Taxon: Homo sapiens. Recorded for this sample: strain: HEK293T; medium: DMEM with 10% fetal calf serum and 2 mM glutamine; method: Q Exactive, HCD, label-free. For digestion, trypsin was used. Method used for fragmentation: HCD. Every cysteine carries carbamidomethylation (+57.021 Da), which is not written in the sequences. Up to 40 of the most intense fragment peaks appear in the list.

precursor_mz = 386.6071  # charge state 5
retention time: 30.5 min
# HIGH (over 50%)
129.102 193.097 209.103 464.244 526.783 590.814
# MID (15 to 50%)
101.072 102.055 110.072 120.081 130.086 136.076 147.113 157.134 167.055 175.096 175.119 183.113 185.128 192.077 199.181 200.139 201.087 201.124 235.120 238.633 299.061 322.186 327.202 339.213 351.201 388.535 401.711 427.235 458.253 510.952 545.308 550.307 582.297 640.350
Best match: AHLQAEVQHLREDNLR - 99%
Chemical formula: C81H133N29O26
Mass error: +0.8 ppm
Share of listed intensity explained: 38%
Bonds covered: 8 of 15
Source protein: Signal-induced proliferation-associated 1-like protein 1 (SIPA1L1, O43166)
Protein's organism: Homo sapiens
Neutral mass: 1927.999 Da
Order taken from the database: A1-H2, Q4-E6, R11-L15
Assigned peaks: y1+ at 175.119; y6++ at 401.711; y7++ at 458.253; y8++ at 526.783; y9++ at 590.814; y10++ at 640.350; y10+++ at 427.235; b2+ at 209.103; b3+ at 322.186; y9-NH3++ at 582.297; Imm-Q at 101.072; Imm-E at 102.055; Imm-H at 110.072